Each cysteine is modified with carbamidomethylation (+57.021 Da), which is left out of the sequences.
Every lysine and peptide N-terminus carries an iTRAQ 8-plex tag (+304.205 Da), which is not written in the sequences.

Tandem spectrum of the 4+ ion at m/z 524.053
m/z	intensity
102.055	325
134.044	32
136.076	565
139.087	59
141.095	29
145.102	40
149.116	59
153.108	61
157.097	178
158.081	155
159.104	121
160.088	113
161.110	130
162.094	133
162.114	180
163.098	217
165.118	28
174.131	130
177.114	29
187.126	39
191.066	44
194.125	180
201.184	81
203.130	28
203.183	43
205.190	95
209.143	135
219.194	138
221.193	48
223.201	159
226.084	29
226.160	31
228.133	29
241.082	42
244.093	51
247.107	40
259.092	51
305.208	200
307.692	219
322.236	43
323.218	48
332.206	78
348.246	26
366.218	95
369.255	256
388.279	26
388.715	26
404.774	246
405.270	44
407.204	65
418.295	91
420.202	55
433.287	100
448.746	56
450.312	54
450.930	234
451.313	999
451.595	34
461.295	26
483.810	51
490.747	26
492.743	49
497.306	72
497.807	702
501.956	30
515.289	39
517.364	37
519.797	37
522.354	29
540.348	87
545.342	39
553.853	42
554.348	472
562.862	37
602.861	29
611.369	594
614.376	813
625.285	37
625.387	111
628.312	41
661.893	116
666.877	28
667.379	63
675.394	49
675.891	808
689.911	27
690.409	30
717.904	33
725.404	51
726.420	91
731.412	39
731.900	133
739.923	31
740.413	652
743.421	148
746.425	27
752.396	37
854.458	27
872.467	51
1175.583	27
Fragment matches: 102.055 immonium E | 136.076 immonium Y | 226.160 y1++ | 228.133 internal LN | 241.082 internal EE-H2O | 244.093 internal NE | 259.092 internal EE | 305.208 whole tag | 307.692 y2++ | 369.255 b1++ | 404.774 b2++ | 433.287 b3++ | 451.313 y1 | 497.807 b4++ | 519.797 p-NH3++++ | 545.342 b5-H2O++ | 554.348 b5++ | 602.861 b6-NH3++ | 611.369 b6++ | 614.376 y2 | 666.877 b7-H2O++ | 667.379 b7-NH3++ | 675.891 b7++ | 725.404 y3-H2O | 731.412 b8-H2O++ | 731.900 b8-NH3++ | 740.413 b8++ | 743.421 y3 | 854.458 y4-H2O | 872.467 y4
Sequence: KAGELNEEYK - 99%
Modified residues: only the fixed ones; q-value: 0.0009; Protein match: Uncharacterized protein (PTTT1_LOCUS1265, A0A8J9X013); Protein positions: 209-218; Precursor neutral mass: 2092.183 Da; Order not shown by the fragments: none

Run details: Sample: Phaeodactylum tricornutum. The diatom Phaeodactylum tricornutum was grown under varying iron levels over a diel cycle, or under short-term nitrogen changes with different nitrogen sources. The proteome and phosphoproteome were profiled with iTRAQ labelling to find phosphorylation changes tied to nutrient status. The sample: material: cells. Protease used: trypsin. Source instrument: LTQ Orbitrap Velos.